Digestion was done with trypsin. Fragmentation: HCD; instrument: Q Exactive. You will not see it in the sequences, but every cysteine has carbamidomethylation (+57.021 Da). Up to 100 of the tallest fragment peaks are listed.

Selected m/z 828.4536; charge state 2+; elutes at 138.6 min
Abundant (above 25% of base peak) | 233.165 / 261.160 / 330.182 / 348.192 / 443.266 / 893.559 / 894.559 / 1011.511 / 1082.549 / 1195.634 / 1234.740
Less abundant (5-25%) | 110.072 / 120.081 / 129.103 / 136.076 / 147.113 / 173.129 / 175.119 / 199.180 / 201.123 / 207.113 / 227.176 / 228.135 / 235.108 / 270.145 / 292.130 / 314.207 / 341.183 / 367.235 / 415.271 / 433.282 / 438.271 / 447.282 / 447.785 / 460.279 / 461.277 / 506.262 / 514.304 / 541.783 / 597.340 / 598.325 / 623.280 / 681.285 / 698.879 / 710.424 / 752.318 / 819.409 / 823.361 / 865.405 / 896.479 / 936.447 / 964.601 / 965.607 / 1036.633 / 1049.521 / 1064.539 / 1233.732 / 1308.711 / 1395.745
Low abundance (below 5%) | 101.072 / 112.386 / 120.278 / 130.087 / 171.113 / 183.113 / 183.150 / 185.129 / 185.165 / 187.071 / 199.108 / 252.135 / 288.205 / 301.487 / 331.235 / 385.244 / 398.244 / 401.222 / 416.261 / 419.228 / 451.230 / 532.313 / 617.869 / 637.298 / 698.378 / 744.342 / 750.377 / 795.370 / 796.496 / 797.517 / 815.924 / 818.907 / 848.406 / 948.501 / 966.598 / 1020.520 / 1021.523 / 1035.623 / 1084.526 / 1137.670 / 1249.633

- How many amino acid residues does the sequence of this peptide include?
  Residue count: 15.

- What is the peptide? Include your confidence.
  IFSIIADGEIHEAIK
Estimated probability: 99%

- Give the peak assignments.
  1082.549 y10, 330.182 b3-H2O, 1011.511 y9, 1195.634 y11, 348.192 b3, 261.160 b2, 443.266 b4-H2O, 233.165 a2, 896.479 y8, 461.277 b4, 120.081 imm. F, 1395.745 y13, 433.282 a4, 173.129 int(SI-CO), 597.340 y5, 201.123 int(SI), 110.072 imm. H, 314.207 y3-NH3, 147.113 y1, 1064.539 y10-H2O, 710.424 y6, 1308.711 y12, 598.325 y11++, 460.279 y4, 698.879 y13++ isotope, 227.176 int(II), 199.180 int(II-CO), 129.103 y1-H2O, 506.262 y9++, 541.783 y10++, 451.230 int(IHEA), 331.235 y3, 185.129 int(IA), 183.113 int(SI-H2O), 130.087 y1-NH3, 698.378 y13++, 385.244 int(SIIA), 187.071 int(AD)
Another precursor seems to contribute: SFGEPTAAPPAVLLQR (2+, m/z 827.45): 175.119 y1, 235.108 b2, 292.130 b3, 416.261 y3, 893.559 y8, 964.601 y9, 1233.732 y12